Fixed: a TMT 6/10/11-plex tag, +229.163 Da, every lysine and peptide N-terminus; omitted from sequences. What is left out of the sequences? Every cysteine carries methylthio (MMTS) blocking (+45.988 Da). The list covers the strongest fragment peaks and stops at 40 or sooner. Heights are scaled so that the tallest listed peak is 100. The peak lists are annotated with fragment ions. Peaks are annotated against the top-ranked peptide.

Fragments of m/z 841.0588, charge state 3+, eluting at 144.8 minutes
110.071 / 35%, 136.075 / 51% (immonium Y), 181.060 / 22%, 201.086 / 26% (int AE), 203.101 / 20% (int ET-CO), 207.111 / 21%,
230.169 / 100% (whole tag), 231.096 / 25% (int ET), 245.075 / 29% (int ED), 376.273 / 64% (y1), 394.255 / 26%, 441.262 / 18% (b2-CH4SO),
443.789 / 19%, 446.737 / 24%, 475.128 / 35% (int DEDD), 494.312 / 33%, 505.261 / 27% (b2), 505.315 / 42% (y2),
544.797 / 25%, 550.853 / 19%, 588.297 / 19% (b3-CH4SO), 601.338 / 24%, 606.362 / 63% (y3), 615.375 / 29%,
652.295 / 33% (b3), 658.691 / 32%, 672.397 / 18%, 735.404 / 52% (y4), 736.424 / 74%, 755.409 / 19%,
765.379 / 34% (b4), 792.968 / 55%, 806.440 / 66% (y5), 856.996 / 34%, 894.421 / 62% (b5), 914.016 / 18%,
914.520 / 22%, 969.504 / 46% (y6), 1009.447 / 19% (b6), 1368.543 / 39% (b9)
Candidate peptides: {"M[Oxidation]QM[Oxidation]LEDEDDLAYAETEK": 0.99}
PTMs: oxidation on M1 and oxidation on M3 | Chemical formula: C100[13C]8H171N21[15N]2O41S2 | Calculated mass: 2520.1653 Da | Mass error: -4.3 ppm | Explained intensity: 61% | Cleavages seen: 12 of 16 | Measured neutral mass: 2520.155 Da

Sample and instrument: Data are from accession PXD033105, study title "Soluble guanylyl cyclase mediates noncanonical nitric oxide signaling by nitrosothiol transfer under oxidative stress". Organisms in this study: Mus musculus and Rattus norvegicus. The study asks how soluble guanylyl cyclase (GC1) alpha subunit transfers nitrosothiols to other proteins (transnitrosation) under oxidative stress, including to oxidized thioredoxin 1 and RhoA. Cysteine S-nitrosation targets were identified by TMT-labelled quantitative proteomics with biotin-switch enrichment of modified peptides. Digestion was done with trypsin. Mass spectrometer: Q Exactive HF.